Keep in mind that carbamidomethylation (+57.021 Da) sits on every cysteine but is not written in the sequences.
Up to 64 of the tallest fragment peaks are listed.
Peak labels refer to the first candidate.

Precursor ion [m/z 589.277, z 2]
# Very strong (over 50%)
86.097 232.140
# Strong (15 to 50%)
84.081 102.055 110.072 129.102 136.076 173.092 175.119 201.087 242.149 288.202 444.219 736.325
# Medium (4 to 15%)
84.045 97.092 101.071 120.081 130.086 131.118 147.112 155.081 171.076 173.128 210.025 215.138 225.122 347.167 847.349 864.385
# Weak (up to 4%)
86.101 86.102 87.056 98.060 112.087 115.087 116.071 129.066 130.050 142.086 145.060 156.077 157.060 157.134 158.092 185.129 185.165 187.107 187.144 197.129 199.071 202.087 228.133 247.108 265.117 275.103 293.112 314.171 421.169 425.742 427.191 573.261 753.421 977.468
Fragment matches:
| m/z | ion |
|---|---|
| 84.045 | imm. E-H2O |
| 86.097 | imm. L/I |
| 101.071 | imm. Q |
| 102.055 | imm. E |
| 112.087 | imm. R-NH3 |
| 136.076 | imm. Y |
| 158.092 | y1-NH3 |
| 173.092 | a2 |
| 175.119 | y1 |
| 201.087 | b2 |
| 202.087 | b2 isotope |
| 232.140 | y2 |
| 242.149 | internal IQ |
| 265.117 | internal YE-CO |
| 275.103 | internal YE-H2O |
| 293.112 | internal YE |
| 314.171 | b3 |
| 347.167 | y3 |
| 421.169 | internal QYE |
| 427.191 | y4-NH3 |
| 444.219 | y4 |
| 573.261 | y5 |
| 736.325 | y6 |
| 847.349 | y7-NH3 |
| 864.385 | y7 |
| 977.468 | y8 |
Proposed peptide: AEIQYEPN(+0.98)GR
P(correct): 99%
Mods: deamidation on N8 | Elemental formula: C50H76N14O19 | Calculated mass: 1176.5411 Da | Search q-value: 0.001 | Stretches of unproven order: A1-E2

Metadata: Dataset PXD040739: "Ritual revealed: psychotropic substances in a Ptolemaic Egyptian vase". Protein cleavage by trypsin. These are HCD spectra acquired on Q Exactive Plus.